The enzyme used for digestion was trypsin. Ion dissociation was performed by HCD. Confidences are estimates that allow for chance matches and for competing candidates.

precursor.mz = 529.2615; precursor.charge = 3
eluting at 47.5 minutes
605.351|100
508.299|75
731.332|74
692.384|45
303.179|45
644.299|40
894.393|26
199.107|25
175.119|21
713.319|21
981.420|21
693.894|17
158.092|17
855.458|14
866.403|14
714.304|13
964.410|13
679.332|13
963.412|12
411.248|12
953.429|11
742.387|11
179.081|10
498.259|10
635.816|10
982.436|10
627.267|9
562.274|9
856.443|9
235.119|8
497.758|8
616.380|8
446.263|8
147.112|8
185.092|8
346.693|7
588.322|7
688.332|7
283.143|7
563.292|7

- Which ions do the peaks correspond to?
  175.12: y1 | 411.25: y3 | 508.30: y4 | 605.35: y5 | 303.18: y5^2+ | 692.38: y6 | 346.69: y6^2+ | 644.30: b5 | 731.33: b6 | 894.39: b7 | 981.42: b8 | 158.09: y1-17 | 588.32: y5-17 | 627.27: b5-17 | 713.32: b6-18 | 714.30: b6-17 | 963.41: b8-18 | 866.40: a7 | 953.43: a8 | 185.09: internal-SP | 235.12: internal-PH | 964.41: b8-18 iso1

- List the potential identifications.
  [Carbamyl]-RLESDSYSPPHVR
Confidence in the match: 0.99

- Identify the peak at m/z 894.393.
  The signal at m/z 894.393 corresponds to b7, namely the first 7 residues (RLESDSY), charge 1+.

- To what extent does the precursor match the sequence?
  m/z calculated: 529.2621. Resulting error: -1.1 ppm.